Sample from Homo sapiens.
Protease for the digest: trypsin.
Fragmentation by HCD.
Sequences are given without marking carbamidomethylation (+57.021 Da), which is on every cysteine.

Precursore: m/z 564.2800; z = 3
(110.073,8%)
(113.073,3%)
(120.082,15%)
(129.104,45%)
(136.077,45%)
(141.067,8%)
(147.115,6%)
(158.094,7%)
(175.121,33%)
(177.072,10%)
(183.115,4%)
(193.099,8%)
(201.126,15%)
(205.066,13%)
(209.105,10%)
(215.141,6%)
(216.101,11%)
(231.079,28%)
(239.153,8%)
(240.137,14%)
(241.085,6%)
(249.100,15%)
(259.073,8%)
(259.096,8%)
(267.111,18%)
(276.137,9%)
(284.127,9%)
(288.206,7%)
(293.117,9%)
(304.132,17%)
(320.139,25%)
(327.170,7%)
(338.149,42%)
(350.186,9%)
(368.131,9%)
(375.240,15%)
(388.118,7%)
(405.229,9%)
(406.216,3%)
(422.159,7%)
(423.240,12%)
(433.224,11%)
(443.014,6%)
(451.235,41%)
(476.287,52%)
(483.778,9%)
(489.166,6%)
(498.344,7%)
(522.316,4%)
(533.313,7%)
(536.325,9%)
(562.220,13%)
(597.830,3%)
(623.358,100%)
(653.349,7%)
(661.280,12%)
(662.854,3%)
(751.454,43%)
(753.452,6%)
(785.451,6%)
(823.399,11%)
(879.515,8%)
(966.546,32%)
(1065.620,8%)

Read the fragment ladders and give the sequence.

From precursor m/z 564.2800 and charge 3+, the neutral mass comes to 1689.818 Da.

We read the y series from the C-terminus, starting from water plus a proton (19.018):
y1 175.121: +156.103 = R
y2 288.206: +113.085 = L/I
y3 375.240: +87.034 = S
y4 476.287: +101.047 = T
y5 623.358: +147.071 = F
y6 751.454: +128.096 = K
y7 879.515: +128.061 = Q
y8 966.546: +87.031 = S
y9 1065.620: +99.074 = V
Subtracting the last y ion from MH+: 625.21 = an open gap

b series read N-terminus first; origin at a proton (1.007):
b2 205.066: +204.059 = a gap, perhaps G + M(+15.99)
b3 368.131: +163.065 = Y

Given the precursor mass, the b ion at 368.131 and the y ion at 1065.620 break bonds that are 258.08 apart: possibly E + E

From these steps alone: [gap 204.059]Y[gap 258.08]VSQKFTSLR. I and L are not distinguished.

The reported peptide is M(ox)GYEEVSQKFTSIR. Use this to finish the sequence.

The gap of 204.059 is M(ox)G, calculated 204.057.
The gap of 258.08 is EE, calculated 258.085.
Whole peptide: calculated 1689.803 Da, measured 1689.818.

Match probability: 0.99
Ions assigned:
175.12	y1
288.21	y2
375.24	y3
476.29	y4
623.36	y5
751.45	y6
879.52	y7
966.55	y8
483.78	y8++
1065.62	y9
533.31	y9++
597.83	y10++
205.07	b2
368.13	b3
158.09	y1-NH3
653.35	y11-H2O++
141.07	b2-CH4SO
304.13	b3-CH4SO
562.22	b5-CH4SO
177.07	a2
183.12	internal SI-H2O
201.13	internal SI
216.10	internal SQ
241.09	internal EE-H2O
259.10	internal EE
293.12	internal YE
422.16	internal YEE
120.08	Imm-F
136.08	Imm-Y